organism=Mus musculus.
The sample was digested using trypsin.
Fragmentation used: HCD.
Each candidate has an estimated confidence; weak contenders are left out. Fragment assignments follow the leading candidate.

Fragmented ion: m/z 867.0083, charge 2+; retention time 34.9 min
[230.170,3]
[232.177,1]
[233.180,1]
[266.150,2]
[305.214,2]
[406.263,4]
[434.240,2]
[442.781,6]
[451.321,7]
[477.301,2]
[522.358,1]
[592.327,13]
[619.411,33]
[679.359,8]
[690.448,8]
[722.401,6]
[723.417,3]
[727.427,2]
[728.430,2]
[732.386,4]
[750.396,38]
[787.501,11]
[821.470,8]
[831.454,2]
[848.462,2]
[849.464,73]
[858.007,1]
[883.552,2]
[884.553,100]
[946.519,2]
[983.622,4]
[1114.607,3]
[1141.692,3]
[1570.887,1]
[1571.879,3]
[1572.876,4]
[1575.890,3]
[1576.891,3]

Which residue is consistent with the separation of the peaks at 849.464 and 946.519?
A difference of 97.055 is observed; it matches proline (P), residue mass 97.053.

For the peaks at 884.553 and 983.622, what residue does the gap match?
The two peaks differ by 99.069; this matches valine (V), residue mass 99.068.

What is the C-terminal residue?
Lysine (K).

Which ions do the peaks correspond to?
451.32 y1 +K[TMTpro] | 522.36 y2 +A | 619.41 y3 +P | 690.45 y4 +A | 787.50 y5 +P | 884.55 y6 +P | 442.78 y6^2 | 983.62 y7 +V | 1141.69 y9 +SA | 406.26 b1 +[TMTpro]-T | 477.30 b2 +A | 592.33 b3 +D | 679.36 b4 +S | 750.40 b5 +A | 849.46 b6 +V | 946.52 b7 +P | 1114.61 b9 +PA | 732.39 b5-H2O | 831.45 b6-H2O | 722.40 a5 | 821.47 a6 | 858.01 precursor-H2O^2 | 266.15 PPA internal | 434.24 PPAPA internal | 305.21 intact tag

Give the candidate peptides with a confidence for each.
[TMTpro]-TADSAVPPAPAK[TMTpro] - 99%

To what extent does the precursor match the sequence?
Compared with the calculated m/z (867.0081), the error amounts to +0.2 ppm.

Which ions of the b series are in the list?
b1, b2, b3, b4, b5, b6, b7 and b9.

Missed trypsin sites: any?
No missed sites.

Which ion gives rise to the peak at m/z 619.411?
What appears at m/z 619.411 is y3, namely the last 3 residues (PAK), charge 1+.